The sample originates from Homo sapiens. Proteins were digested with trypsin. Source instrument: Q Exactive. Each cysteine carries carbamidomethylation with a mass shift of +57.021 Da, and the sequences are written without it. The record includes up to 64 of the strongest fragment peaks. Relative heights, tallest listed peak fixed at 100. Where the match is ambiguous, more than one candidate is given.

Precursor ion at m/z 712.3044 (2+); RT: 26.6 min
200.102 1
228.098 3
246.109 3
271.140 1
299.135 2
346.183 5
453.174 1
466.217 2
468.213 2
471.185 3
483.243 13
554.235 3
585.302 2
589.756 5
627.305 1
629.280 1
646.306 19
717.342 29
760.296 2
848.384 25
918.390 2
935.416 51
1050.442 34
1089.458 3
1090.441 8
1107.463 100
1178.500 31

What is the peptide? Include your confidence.
SGTAGDSMAYHNGR (prob. 99%)

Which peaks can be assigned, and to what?
228.098  b_3-H2O
246.109  b_3
299.135  b_4-H2O
346.183  y_3
466.217  y_4-NH3
468.213  y_8++
471.185  b_6-H2O
483.243  y_4
554.235  y_10++
589.756  y_11++
629.280  y_5-NH3
646.306  y_5
717.342  y_6
760.296  b_9-H2O
848.384  y_7
918.390  y_8-NH3
935.416  y_8
1050.442  y_9
1089.458  y_10-H2O
1090.441  y_10-NH3
1107.463  y_10
1178.500  y_11